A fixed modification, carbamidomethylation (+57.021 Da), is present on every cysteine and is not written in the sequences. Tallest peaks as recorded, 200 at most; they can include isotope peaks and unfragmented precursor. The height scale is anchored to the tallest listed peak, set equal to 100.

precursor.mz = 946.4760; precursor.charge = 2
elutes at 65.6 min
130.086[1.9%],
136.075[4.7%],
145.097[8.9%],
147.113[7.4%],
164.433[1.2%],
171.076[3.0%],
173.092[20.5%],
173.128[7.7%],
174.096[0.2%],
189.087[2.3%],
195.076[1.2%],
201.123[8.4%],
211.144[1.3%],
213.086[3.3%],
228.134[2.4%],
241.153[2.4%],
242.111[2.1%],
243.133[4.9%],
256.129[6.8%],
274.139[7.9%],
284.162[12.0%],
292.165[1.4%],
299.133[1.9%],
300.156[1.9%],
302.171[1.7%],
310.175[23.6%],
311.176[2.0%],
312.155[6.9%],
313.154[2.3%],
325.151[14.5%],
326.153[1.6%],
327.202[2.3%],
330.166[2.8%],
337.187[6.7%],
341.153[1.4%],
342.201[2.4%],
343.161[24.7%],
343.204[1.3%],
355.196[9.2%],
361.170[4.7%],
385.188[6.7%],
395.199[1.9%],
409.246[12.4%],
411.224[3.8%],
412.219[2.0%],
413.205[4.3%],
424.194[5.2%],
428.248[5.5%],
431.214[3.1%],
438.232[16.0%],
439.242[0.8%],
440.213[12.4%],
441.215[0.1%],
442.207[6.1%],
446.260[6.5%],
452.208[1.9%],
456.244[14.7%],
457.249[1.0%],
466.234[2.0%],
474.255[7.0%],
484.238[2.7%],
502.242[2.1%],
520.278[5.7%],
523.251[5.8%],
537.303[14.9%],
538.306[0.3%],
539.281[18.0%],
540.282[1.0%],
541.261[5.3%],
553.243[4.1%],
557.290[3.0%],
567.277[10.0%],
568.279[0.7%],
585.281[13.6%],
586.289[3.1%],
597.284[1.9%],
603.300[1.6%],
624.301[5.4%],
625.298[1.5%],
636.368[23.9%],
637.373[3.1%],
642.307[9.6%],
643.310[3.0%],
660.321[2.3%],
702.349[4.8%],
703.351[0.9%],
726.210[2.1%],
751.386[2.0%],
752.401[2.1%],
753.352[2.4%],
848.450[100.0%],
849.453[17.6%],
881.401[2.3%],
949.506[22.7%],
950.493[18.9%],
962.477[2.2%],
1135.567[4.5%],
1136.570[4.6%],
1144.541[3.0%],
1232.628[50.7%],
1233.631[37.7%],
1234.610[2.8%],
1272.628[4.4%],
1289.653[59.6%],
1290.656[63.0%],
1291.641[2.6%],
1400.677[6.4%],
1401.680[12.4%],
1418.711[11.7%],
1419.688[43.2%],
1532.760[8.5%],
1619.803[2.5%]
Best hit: TATSLEGPWTPDVQVYK - 99%
PTMs: none; Formula: C86H130N20O28; Error: +0.6 ppm; Intensity explained: 77%; Bonds covered: 15 of 16; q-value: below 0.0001; Protein: DUF4185 domain-containing protein (SMACR_03342, A0A8S8ZEL7); Protein's organism: Sordaria macrospora
Assignments:
y1-NH3+: 130.086
imm. Y: 136.075
a2+: 145.097
y1+: 147.113
internal TS-H2O: 171.076
b2+: 173.092
internal SL-CO: 173.128
b2+ iso1: 174.096
internal TS: 189.087
internal SL: 201.123
internal PD: 213.086
internal VQ: 228.134
internal LE: 243.133
b3-H2O+: 256.129
b3+: 274.139
internal TSL-H2O: 284.162
y2-H2O+: 292.165
internal LEG: 300.156
internal TSL: 302.171
y2+: 310.175
y2+ iso1: 311.176
internal PDV: 312.155
internal VQV: 327.202
internal SLE: 330.166
b4-H2O+: 343.161
b4+: 361.170
internal PWT: 385.188
y3+: 409.246
internal TPDV: 413.205
internal TSLE: 431.214
internal PDVQ: 440.213
internal PDVQ iso1: 441.215
internal GPWT: 442.207
a5+: 446.260
b5-H2O+: 456.244
b5-H2O+ iso1: 457.249
b5+: 474.255
y4-NH3+: 520.278
y4+: 537.303
y4+ iso1: 538.306
internal PDVQV: 539.281
internal PDVQV iso1: 540.282
b6-H2O+: 585.281
b6-H2O+ iso1: 586.289
b6+: 603.300
y5+: 636.368
y5+ iso1: 637.373
b7-H2O+: 642.307
b7-H2O+ iso1: 643.310
b7+: 660.321
internal PDVQVY: 702.349
internal PDVQVY iso1: 703.351
y6+: 751.386
y7+: 848.450
y7+ iso1: 849.453
y8+: 949.506
y9+: 1135.567
y9+ iso1: 1136.570
y10+: 1232.628
y10+ iso1: 1233.631
y11-NH3+: 1272.628
y11+: 1289.653
y11+ iso1: 1290.656
y12-H2O+: 1400.677
y12-NH3+: 1401.680
y12+: 1418.711

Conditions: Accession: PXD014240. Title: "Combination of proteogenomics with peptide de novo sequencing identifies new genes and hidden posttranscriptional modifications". Source species: Sordaria macrospora. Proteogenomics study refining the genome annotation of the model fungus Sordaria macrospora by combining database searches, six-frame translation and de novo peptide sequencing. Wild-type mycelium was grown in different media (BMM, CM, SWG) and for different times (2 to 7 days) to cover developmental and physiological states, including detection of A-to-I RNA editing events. Enzyme used for proteolysis: trypsin.